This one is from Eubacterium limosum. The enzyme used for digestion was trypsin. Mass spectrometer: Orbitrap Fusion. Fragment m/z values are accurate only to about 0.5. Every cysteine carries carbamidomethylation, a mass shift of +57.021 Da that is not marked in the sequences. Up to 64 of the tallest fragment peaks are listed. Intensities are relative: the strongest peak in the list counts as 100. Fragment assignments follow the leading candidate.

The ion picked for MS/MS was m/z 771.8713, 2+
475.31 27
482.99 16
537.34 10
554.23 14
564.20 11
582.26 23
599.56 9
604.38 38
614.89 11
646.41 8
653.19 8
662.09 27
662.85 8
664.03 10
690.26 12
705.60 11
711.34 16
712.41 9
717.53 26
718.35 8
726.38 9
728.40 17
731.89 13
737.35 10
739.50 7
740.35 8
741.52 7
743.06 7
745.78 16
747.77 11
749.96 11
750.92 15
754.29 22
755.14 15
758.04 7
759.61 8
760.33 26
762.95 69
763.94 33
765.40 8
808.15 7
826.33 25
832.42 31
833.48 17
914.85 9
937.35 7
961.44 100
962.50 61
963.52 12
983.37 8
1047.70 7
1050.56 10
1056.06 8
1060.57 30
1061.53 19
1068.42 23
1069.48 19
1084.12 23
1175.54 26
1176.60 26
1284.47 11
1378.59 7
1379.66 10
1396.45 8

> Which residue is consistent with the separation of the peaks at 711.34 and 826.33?
The gap comes to 114.99. The residue that fits is aspartate (D), residue mass 115.03.

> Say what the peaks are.
475.31: y4, 604.38: y5, 717.53: y6, 832.42: y7, 961.44: y8, 1060.57: y9, 1175.54: y10, 662.09: y11^2+, 1379.66: y12, 582.26: b5, 711.34: b6, 826.33: b7, 1068.42: b9, 564.20: b5-H2O, 1378.59: b12-H2O, 554.23: a5, 762.95: parent-H2O^2+, 712.41: b6 iso1, 718.35: y6 iso1, 833.48: y7 iso1, 962.50: y8 iso1, 1061.53: y9 iso1, 1069.48: b9 iso1

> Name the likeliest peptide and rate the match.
{"YGFDVEDLETNIK": "99%"}

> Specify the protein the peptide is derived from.
GTP pyrophosphokinase (B2M23_07935, A0AAC9W2Y9), residues 60 to 72; the same sequence is also encoded elsewhere (other genes: 1).

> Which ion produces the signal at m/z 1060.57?
The ion y9 gives the peak at m/z 1060.57; it corresponds to the last 9 residues (VEDLETNIK), charge 1+.

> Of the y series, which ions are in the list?
y4, y5, y6, y7, y8, y9, y10, y11 and y12.